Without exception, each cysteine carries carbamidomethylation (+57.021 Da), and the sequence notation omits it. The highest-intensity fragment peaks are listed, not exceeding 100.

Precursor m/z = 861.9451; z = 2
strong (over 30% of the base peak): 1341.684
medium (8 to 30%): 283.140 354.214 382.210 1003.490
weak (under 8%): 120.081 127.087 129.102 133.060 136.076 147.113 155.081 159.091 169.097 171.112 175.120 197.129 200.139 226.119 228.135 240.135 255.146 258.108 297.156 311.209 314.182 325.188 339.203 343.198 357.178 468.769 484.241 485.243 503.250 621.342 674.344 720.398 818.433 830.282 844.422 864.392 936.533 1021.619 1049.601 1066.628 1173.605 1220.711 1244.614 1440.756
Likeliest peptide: GPQVPAGLPMTEEQLR
Probability correct: 0.99
Lower-ranked matches: nothing close
Modified residues: none; Calculated mass: 1721.8771 Da; Bond coverage: 8 of 15; Protein: Ribosomal RNA small subunit methyltransferase H (rsmH, A0AA42QXU5); Organism: Enterobacter cloacae; Measured neutral mass: 1721.876 Da
Peak annotations: 175.120 y1, 674.344 y5, 1003.490 y8, 1173.605 y10, 1244.614 y11, 1341.684 y12, 1440.756 y13, 155.081 b2, 283.140 b3, 382.210 b4, 720.398 b8, 127.087 a2, 255.146 a3, 354.214 a4, 169.097 internal PA, 171.112 internal GL, 197.129 internal VP, 200.139 internal QV-CO, 226.119 internal PQ, 228.135 internal QV, 258.108 internal EQ, 325.188 internal PQV, 339.203 internal PAGL

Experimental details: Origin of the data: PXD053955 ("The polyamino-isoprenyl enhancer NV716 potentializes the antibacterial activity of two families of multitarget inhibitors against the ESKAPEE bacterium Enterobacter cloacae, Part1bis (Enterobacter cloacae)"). The sample was sourced from Enterobacter cloacae. Recorded for this sample: strain: ATCC 23355; material: cell lysate; extract: streptavidin enrichment of click-labelled proteins. Protein cleavage by trypsin. Spectrometer: Q Exactive Plus. Processing: isotope clusters collapsed and converted to charge 1; other peaks left as measured.